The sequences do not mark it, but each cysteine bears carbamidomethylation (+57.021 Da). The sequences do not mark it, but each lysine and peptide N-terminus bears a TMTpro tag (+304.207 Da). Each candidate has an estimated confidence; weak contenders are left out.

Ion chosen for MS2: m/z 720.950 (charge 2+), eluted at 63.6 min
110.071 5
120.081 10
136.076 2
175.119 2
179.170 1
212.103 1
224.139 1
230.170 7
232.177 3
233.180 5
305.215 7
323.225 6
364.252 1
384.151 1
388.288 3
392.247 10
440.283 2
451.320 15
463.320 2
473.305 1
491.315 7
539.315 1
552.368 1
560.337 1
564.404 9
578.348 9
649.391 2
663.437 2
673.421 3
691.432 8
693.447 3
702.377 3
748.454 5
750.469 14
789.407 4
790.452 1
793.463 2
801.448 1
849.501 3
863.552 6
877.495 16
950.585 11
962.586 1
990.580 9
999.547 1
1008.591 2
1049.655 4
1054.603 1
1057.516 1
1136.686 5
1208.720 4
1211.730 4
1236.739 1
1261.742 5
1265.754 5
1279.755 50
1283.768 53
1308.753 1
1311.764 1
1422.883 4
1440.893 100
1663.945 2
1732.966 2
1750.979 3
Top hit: SVSLGELK
Posterior probability: 0.99
PTMs: only the fixed ones; Chemical formula: C52[13C]14H115N11[15N]4O19; Explained intensity: 55%; Source protein: TBC1 domain family member 17 (Tbc1d17, A6JAS9); Precursor neutral mass: 1439.885 Da; Termini: one end was not made by the enzyme
Matched peaks:
110.071 5 unknown
120.081 10 unknown
136.076 2 unknown
175.119 2 unknown
179.170 1 unknown
212.103 1 unknown
224.139 1 unknown
230.170 7 unknown
232.177 3 unknown
233.180 5 unknown
305.215 7 whole tag
323.225 6 unknown
364.252 1 a1
384.151 1 unknown
388.288 3 unknown
392.247 10 b1
440.283 2 unknown
451.320 15 y1
463.320 2 a2
473.305 1 b2-H2O
491.315 7 b2
539.315 1 unknown
552.368 1 unknown
560.337 1 b3-H2O
564.404 9 y2
578.348 9 b3
649.391 2 unknown
663.437 2 a4
673.421 3 b4-H2O
691.432 8 b4
693.447 3 y3
702.377 3 unknown
748.454 5 b5
750.469 14 y4
789.407 4 unknown
790.452 1 unknown
793.463 2 unknown
801.448 1 unknown
849.501 3 a6
863.552 6 y5
877.495 16 b6
950.585 11 y6
962.586 1 a7
990.580 9 b7
999.547 1 unknown
1008.591 2 unknown
1049.655 4 y7
1054.603 1 unknown
1057.516 1 unknown
1136.686 5 unknown
1208.720 4 unknown
1211.730 4 unknown
1236.739 1 unknown
1261.742 5 unknown
1265.754 5 unknown
1279.755 50 unknown
1283.768 53 unknown
1308.753 1 unknown
1311.764 1 unknown
1422.883 4 unknown
1440.893 100 precursor
1663.945 2 unknown
1732.966 2 unknown
1750.979 3 unknown

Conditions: The sample derives from Rattus norvegicus. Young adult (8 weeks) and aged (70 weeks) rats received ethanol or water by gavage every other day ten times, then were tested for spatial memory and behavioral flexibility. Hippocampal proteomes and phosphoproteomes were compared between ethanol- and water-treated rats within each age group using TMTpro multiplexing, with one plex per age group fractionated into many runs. The digest was prepared with trypsin. The instrument was Q Exactive HF.